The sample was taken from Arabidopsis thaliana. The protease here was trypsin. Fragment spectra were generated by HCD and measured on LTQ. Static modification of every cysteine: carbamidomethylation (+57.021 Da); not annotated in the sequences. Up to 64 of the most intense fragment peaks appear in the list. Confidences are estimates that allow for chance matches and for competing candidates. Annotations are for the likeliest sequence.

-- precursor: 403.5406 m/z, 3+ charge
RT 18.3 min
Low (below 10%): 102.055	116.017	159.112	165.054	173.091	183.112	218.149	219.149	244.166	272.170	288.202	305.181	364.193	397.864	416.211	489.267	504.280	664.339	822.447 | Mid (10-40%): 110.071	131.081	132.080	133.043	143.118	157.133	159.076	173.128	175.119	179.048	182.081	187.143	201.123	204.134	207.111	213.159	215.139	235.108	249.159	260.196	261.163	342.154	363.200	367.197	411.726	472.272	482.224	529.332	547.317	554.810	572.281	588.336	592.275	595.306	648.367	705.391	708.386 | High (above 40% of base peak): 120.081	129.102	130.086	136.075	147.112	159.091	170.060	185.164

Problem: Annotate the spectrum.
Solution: 147.11 = y1; 489.27 = y4; 588.34 = y5; 363.20 = y6++; 822.45 = y7; 411.73 = y7++; 482.22 = b8++; 129.10 = y1-H2O; 130.09 = y1-NH3; 397.86 = p-NH3+++; 102.06 = imm. E; 110.07 = imm. H; 159.09 = imm. W

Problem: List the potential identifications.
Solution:
1. WAEPHVENVK, probability 0.99

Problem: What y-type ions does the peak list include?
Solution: y1, y4, y5, y6 and y7.

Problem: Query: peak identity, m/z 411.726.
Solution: That peak, m/z 411.726, is y7++: the last 7 residues (PHVENVK), charge 2+.

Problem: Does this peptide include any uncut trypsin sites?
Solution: Missed cleavages: none.

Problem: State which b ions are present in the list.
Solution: b8.